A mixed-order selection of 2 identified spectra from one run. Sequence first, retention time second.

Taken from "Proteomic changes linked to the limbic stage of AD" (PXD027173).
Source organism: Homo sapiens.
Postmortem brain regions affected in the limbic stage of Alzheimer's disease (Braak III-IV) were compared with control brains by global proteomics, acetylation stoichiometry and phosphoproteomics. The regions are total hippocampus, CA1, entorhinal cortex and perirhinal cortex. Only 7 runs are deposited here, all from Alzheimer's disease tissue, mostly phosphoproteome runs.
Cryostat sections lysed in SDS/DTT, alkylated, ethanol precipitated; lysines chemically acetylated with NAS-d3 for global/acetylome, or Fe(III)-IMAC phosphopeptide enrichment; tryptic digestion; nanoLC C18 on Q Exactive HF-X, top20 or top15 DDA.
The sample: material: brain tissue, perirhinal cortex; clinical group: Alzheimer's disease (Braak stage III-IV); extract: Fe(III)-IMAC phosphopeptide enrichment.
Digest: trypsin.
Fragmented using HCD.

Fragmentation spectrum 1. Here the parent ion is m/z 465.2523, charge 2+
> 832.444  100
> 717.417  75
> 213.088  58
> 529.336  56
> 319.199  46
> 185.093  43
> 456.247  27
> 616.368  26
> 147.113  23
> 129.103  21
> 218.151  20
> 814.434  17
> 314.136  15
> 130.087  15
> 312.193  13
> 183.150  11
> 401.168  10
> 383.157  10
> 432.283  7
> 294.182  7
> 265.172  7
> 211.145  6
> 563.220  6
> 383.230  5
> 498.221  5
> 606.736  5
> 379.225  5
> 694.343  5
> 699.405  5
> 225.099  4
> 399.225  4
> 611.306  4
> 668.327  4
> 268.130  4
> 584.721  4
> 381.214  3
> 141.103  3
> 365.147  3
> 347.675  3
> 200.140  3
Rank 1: PDTSPITAK
Certainty: 99%
Marked peaks:
y1: 147.113
y2: 218.151
y3: 319.199
y4: 432.283
y5: 529.336
y5^2: 265.172
y6: 616.368
y7: 717.417
y8: 832.444
b2: 213.088
b3: 314.136
b4: 401.168
b5: 498.221
b6: 611.306
y1-H2O: 129.103
y1-NH3: 130.087
y2-H2O: 200.140
y7-H2O: 699.405
y8-H2O: 814.434
b4-H2O: 383.157
b7-H2O: 694.343
a2: 185.093
precursor-H2O^2: 456.247
int(PI-CO): 183.150
int(PI): 211.145
int(PIT-H2O): 294.182
int(PIT): 312.193
int(PITA): 383.230
int(TSPI): 399.225
Elution time: 57.7 minutes

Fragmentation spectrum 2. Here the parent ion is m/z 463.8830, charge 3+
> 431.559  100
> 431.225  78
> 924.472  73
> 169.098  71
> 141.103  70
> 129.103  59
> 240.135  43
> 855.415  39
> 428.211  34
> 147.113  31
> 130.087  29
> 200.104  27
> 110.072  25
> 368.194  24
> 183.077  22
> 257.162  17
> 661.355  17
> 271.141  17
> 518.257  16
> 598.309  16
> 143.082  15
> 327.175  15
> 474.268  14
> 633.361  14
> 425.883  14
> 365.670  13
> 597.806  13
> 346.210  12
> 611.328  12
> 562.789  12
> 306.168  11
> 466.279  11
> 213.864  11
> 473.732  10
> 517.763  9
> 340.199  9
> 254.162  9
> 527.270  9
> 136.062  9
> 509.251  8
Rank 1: PAAQPS[Phospho]FHQAQK
Certainty: 99%
Marked peaks:
y1: 147.113
y3: 346.210
y4: 474.268
y5: 611.328
y5^2: 306.168
b2: 169.098
b3: 240.135
b4: 368.194
y1-H2O: 129.103
y1-NH3: 130.087
y2-H2O: 257.162
y8-H3PO4: 924.472
y11-H3PO4^2: 597.806
b9-H3PO4^2: 473.732
b10-H3PO4^2: 509.251
a2: 141.103
a4: 340.199
precursor-H3PO4^3: 431.225
int(AA): 143.082
int(AQ): 200.104
int(AAQ): 271.141
immonium H: 110.072
precursor-H3PO4^3 iso1: 431.559
y11-H3PO4^2 iso1: 598.309
Elution time: 26.2 minutes